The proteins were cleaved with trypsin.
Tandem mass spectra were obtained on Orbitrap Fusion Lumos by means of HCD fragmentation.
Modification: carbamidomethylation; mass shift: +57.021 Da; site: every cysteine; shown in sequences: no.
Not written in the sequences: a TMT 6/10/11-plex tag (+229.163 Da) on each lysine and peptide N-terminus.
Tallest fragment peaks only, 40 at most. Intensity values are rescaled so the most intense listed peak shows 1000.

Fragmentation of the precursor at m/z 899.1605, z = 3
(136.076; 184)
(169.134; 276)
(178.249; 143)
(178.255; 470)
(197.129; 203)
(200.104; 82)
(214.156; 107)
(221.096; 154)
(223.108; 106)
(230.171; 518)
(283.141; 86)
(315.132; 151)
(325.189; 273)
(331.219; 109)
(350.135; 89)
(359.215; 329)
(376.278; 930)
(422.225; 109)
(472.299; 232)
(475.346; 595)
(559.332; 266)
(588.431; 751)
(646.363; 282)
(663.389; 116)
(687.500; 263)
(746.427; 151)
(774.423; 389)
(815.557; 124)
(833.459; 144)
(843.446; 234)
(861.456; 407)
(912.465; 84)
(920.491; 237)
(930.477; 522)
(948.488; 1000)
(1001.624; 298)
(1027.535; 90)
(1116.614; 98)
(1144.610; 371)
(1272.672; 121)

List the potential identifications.
ELSSQSSPVQATSYGEQVLVK
Assignment confidence: very high, 99%

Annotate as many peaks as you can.
| m/z | ion |
|---|---|
| 136.076 | imm(Y) |
| 169.134 | PV-CO internal |
| 197.129 | PV internal |
| 200.104 | QA internal |
| 230.171 | whole tag |
| 315.132 | GEQ internal |
| 325.189 | PVQ internal |
| 331.219 | a1 |
| 350.135 | YGE internal |
| 359.215 | b1 |
| 376.278 | y1 |
| 472.299 | b2 |
| 475.346 | y2 |
| 559.332 | b3 |
| 588.431 | y3 |
| 646.363 | b4 |
| 687.500 | y4 |
| 746.427 | a5 |
| 774.423 | b5 |
| 815.557 | y5 |
| 833.459 | a6 |
| 843.446 | b6-H2O |
| 861.456 | b6 |
| 920.491 | a7 |
| 930.477 | b7-H2O |
| 948.488 | b7 |
| 1001.624 | y7 |
| 1027.535 | b8-H2O |
| 1116.614 | a9 |
| 1144.610 | b9 |
| 1272.672 | b10 |

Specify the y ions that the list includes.
y1, y2, y3, y4, y5 and y7.

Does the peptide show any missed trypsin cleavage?
It has none.

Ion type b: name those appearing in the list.
b1, b2, b3, b4, b5, b6, b7, b9 and b10.